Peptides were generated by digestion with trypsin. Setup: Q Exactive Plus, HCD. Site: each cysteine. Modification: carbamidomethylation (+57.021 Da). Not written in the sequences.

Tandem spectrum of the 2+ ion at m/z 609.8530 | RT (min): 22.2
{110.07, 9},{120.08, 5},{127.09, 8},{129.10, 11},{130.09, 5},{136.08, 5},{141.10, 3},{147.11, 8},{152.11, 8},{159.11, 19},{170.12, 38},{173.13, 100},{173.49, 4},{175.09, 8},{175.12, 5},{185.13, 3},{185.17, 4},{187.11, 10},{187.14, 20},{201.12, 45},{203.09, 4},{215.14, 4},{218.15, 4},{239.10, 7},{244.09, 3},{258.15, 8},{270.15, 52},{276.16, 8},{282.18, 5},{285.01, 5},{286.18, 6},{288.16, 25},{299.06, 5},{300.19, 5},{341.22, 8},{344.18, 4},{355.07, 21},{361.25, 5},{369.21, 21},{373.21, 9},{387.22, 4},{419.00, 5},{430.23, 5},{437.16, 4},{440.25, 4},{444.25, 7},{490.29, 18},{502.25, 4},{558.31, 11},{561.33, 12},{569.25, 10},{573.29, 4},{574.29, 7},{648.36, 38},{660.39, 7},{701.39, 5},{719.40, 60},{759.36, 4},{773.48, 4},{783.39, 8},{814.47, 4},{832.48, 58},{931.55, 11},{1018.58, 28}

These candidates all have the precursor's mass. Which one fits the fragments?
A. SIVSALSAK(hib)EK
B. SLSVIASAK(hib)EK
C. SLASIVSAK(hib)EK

(B)
b and y ions matched in the spectrum: 10 for A, 12 for B and 7 for C.

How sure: good
Peaks accounted for: 173.13 a2; 719.40 y6; 832.48 y7; 270.15 b3-H2O; 201.12 b2; 648.36 y5; 1018.58 y9; 288.16 b3; 369.21 b4-H2O; 159.11 int. SV-CO; 490.29 y3; 561.33 y4; 129.10 y1-H2O; 931.55 y8; 187.11 int. SV; 373.21 int. SAK(hib); 258.15 y2-H2O; 147.11 y1; 276.16 y2; 444.25 int. ASAK(hib); 286.18 int. AK(hib); 300.19 int. LSV; 130.09 y1-NH3; 701.39 y6-H2O; 282.18 int. LSV-H2O; 814.47 y7-H2O; 387.22 b4; 344.18 int. K(hib)E; 502.25 int. SAK(hib)E; 185.13 int. IA